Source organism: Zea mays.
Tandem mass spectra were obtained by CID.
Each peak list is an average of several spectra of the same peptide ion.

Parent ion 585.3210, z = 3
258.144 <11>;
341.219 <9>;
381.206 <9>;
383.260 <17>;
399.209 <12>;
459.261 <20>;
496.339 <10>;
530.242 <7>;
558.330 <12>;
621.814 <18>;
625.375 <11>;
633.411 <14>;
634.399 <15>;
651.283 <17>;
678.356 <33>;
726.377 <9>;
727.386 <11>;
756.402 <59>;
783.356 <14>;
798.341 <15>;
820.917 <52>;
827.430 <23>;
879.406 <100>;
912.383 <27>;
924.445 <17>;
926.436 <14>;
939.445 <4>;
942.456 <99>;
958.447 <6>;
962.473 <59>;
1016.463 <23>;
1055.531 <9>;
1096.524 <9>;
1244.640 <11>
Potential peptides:
#1 IEGVILLHPSFSGEQK, 0.90
Explained intensity: 45% | Residues the ladder does not order: G3-V4, P9-K16
What each peak is: y2-NH3 (258.144); b4-H2O (381.206); GVIL internal (383.260); b4 (399.209); y5-H2O (530.242); y11++ (621.814); b6 (625.375); y12++ (678.356); y14++ (756.402); y15++ (820.917); y8 (879.406); y9 (1016.463)